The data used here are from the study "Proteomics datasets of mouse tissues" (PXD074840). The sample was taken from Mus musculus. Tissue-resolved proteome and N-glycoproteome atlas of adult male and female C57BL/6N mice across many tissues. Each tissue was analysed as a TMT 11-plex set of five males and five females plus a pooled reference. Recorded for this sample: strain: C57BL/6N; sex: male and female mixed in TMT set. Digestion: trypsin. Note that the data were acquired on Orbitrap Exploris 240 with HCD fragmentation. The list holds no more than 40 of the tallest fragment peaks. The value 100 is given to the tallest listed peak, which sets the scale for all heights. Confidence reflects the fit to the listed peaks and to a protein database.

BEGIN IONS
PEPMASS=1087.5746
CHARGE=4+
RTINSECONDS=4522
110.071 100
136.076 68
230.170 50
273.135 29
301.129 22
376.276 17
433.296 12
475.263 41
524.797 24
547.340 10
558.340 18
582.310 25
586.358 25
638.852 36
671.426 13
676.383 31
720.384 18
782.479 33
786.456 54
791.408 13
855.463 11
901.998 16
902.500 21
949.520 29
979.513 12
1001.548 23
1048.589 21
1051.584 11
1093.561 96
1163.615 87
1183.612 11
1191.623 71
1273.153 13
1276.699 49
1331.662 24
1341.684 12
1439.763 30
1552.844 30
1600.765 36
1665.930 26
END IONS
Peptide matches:
1. (tmt)-SLQLDYVDLYLIHYPVPMK(tmt)PGDNESPLDENGK(tmt) | 99%
Mods: a TMT 6/10/11-plex tag on the N-terminus, a TMT 6/10/11-plex tag on K19 and a TMT 6/10/11-plex tag on K32
Elemental formula: C189[13C]12H311N42[15N]3O59S
Precursor error: -1.4 ppm
Share of listed intensity explained: 87%
Backbone bonds with an ion: 22 of 31
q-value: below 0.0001
Protein's organism: Mus musculus
Measured neutral mass: 4346.269 Da
Residues the ladder does not order: S1-Q3, P15-V16, P17-M18, P20-D22, N23-S25, P26-L27
Fragment matches: Imm-H (110.071) | Imm-Y (136.076) | whole tag (230.170) | int(HY-CO) (273.135) | int(HY) (301.129) | y1 (376.276) | y2 (433.296) | y3 (547.340) | b3 (558.340) | int(PMK(tmt)) (586.358) | b4 (671.426) | y4 (676.383) | int(PVPMK(tmt)) (782.479) | b5 (786.456) | y5 (791.408) | int(PMK(tmt)PGD) (855.463) | b13++ (901.998) | b13++ 13C (902.500) | b6 (949.520) | y14++ (979.513) | y7 (1001.548) | b7 (1048.589) | y16++ (1093.561) | b8 (1163.615) | y18++ (1191.623) | y19++ (1273.153) | b9 (1276.699) | y10 (1331.662) | y20++ (1341.684) | b10 (1439.763) | b11 (1552.844) | y13 (1600.765) | b12 (1665.930)